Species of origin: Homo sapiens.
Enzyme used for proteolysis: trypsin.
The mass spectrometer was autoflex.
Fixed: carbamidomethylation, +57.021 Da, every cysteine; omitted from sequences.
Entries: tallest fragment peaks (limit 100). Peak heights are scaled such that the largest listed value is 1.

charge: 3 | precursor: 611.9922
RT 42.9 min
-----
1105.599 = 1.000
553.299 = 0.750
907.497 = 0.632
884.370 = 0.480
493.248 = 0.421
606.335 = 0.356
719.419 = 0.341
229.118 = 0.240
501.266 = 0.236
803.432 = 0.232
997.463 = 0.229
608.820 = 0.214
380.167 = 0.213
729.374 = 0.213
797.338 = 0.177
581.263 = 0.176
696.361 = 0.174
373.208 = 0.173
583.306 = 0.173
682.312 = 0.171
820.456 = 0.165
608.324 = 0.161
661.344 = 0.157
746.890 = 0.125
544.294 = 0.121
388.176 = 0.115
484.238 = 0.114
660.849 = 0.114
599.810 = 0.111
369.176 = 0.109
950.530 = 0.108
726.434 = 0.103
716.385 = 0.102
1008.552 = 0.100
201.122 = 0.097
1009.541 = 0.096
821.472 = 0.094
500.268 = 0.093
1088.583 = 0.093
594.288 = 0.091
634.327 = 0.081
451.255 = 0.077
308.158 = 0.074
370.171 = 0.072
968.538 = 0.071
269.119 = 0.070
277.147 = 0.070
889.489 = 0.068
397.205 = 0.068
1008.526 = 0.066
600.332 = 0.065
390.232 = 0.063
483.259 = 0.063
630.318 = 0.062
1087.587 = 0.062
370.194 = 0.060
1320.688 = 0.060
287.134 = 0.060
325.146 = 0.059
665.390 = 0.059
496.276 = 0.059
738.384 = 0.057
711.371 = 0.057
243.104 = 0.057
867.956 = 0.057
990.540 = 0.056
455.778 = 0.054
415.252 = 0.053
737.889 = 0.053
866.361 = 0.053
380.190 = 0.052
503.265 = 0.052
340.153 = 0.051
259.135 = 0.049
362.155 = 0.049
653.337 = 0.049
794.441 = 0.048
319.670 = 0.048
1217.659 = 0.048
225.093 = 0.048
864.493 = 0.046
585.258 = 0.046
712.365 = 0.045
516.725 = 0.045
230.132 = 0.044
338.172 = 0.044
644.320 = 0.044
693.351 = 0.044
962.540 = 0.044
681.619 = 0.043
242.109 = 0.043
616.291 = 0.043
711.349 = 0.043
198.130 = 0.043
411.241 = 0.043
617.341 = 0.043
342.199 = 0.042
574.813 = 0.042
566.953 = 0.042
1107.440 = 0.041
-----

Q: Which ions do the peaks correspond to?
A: y3 +HSH = 380.167, y4 +L = 493.248, y5 +I = 606.335, y6 +I = 719.419, y8 +ST = 907.497, y9 +T = 1008.552, y10 +P = 1105.599, y10(2+) = 553.299, y12 +SQ = 1320.688, y12(2+) = 660.849, y13(2+) +A = 696.361, y14(2+) +T = 746.890, y15(2+) +I = 803.432, y16(2+) +E = 867.956, b2 +VE = 229.118, b3 +I = 342.199, b7 = 729.374, y3-18 = 362.155, y8-18 = 889.489, y9-18 = 990.540, y10-18 = 1087.587, y10-18(2+) = 544.294, y11-18(2+) = 608.324, y11-17(2+) = 608.820, y14-18(2+) = 737.889, y14-17(2+) = 738.384, b5-18 = 496.276, b6-18 = 583.306, b7-18 = 711.371, a2 = 201.122, internal ASQ = 287.134, internal ITAS = 373.208, internal STII = 415.252, internal PTSTI = 500.268, y12(2+) isotope = 661.344

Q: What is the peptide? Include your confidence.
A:
#1 VEITASQPTSTIILHSH | 0.99

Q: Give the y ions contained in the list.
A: y3, y4, y5, y6, y8, y9, y10, y12, y13, y14, y15 and y16.